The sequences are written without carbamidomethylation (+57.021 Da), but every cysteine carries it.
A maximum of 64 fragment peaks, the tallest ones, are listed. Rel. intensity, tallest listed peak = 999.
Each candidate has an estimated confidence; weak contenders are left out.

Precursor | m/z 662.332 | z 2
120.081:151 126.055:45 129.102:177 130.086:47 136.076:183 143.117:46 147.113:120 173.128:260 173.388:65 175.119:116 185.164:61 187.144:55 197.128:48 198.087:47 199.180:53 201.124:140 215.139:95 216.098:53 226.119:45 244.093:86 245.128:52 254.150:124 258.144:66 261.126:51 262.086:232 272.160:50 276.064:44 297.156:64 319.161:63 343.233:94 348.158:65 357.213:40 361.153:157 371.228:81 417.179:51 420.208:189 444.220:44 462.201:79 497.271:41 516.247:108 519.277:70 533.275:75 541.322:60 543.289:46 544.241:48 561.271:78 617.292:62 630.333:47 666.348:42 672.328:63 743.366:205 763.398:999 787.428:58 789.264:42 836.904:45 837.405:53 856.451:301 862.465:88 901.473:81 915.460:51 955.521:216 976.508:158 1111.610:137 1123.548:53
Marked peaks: imm(F) (120.081) | y1-H2O (129.102) | y1-NH3 (130.086) | y1 (147.113) | a2 (173.128) | b2 (201.124) | internal VTG (258.144) | y3 (319.161) | b3 (348.158) | internal M(ox)NV (361.153) | y4 (420.208) | b4 (462.201) | b5-CH4SO (497.271) | y5 (519.277) | a5 (533.275) | b5-NH3 (544.241) | b5 (561.271) | internal PFVTGD (617.292) | precursor-CH4SO 2+ (630.333) | y6 (666.348) | y7 (763.398) | y8 (862.465) | y9 (976.508) | y10 (1123.548)
Suggested sequence: SLM(ox)NVPFVTGDK
Match confidence: firm
Elemental formula: C58H94N14O19S
Calculated mass: 1322.6540 Da
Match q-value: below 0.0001
Measured neutral mass: 1322.649 Da

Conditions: The sample: organism: human gut microbiota; material: fecal microbes (stool). Proteolysis was carried out with trypsin. Precursors were fragmented using HCD; instrument: Orbitrap Fusion.